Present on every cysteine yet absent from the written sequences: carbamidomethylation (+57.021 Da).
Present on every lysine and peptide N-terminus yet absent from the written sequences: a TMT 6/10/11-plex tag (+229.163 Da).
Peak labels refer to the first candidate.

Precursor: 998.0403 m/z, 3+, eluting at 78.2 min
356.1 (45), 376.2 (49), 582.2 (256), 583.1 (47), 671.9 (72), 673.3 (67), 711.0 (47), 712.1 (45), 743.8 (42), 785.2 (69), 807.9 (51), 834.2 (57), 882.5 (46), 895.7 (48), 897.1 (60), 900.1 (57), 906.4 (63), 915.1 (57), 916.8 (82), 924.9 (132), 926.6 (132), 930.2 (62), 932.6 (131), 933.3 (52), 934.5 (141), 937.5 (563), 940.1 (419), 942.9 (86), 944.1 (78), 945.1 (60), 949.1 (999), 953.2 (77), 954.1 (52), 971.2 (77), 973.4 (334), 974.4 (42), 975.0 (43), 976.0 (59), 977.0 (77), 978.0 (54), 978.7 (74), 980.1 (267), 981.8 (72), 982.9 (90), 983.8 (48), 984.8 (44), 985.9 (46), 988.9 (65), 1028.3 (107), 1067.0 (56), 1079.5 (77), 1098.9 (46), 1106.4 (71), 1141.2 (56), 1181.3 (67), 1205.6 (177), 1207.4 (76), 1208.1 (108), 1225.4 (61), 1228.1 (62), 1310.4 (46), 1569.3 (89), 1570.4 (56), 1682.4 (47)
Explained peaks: 356.1 is y(5)^2 | 582.2 is y(4) | 583.1 is y(4) iso1 | 785.2 is b(10)^2 | 834.2 is y(13)^2 | 906.4 is b(12)^2 | 937.5 is y(7) | 949.1 is y(15)^2 | 1028.3 is b(14)^2 or b(15)-H3PO4^2 | 1181.3 is y(9) | 1205.6 is b(18)-H3PO4^2 or b(17)^2 | 1310.4 is y(10) | 1569.3 is b(10) | 1570.4 is b(10) iso1 | 1682.4 is b(11)
Shortlist: {"DCNES(ph)T(ph)DNDELEDEPEEPFYR": 0.90}
Chemical formula: C114[13C]4H173N28[15N]O56P2S
Calculated mass: 2991.0881 Da
Share of listed intensity explained: 39%
Bonds covered: 8 of 20
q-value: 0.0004
Protein match: Zinc finger and BTB domain-containing protein 1 (Zbtb1, Q91VL9)
Taxon: Mus musculus
Residues whose order the peaks leave open: D1-T6, D7-N8, D9-E10, D13-E14, P15-E16, P18-R21

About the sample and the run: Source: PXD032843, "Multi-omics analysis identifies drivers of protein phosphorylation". The specimen is from Mus musculus. The sample: strain: Collaborative Cross strains (mixed in multiplex); material: liver; treatment: fasted 6 hours; extract: Fe-NTA phosphopeptide enrichment; multiplexed samples: male and female mice of 58 Collaborative Cross strains plus pooled reference. Digest: trypsin. The method of fragmentation was CID. Fragment masses are of low resolution, good to about 0.5 m/z.